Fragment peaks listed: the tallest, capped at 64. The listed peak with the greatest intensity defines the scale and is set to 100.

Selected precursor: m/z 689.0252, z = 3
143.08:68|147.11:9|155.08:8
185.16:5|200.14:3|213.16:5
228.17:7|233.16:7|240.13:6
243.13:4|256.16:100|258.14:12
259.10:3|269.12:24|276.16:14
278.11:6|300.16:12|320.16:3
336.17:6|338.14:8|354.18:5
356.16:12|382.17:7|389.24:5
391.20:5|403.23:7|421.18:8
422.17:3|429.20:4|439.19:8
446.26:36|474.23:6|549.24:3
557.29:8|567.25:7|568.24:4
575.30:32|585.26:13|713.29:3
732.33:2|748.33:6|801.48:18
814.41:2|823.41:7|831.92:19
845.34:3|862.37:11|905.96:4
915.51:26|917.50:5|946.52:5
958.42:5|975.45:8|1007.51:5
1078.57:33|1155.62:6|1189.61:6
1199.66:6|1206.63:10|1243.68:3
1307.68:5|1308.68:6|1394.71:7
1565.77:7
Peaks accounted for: y1 (147.11) | y2 (276.16) | y3 (389.24) | y4 (446.26) | y5 (575.30) | y7 (801.48) | y8 (915.51) | y9 (1078.57) | y10 (1206.63) | y11 (1307.68) | y12 (1394.71) | y14 (1565.77) | y15^2+ (831.92) | b1 (143.08) | b2 (256.16) | b3 (403.23) | y2-H2O (258.14) | y5-H2O (557.29) | y10-NH3 (1189.61) | y15-NH3^2+ (823.41) | a2 (228.17) | internal PG (155.08) | internal LE (243.13) | internal GNS (259.10) | internal PGN (269.12) | internal YN (278.11) | internal LEG (300.16) | internal PGNS (356.16) | internal YNI (391.20) | internal EGLE (429.20) | internal PGNSTQ (585.26) | y11 isotope (1308.68)
Proposed peptide: [Carbamyl]-VLFPGNSTQYNILEGLEK (confidence 85%)
Mods: carbamylation on the N-terminus | Chemical formula: C93H145N23O30 | Monoisotopic mass: 2064.0528 Da | Precursor error: +0.5 ppm | Backbone bonds with an ion: 15 of 17 | Species: Rattus norvegicus | Neutral mass: 2064.054 Da

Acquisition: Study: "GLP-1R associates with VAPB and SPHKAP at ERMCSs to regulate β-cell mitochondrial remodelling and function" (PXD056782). Source species: Rattus norvegicus. For digestion, trypsin was used. Fragmentation by HCD; spectra measured on Q Exactive.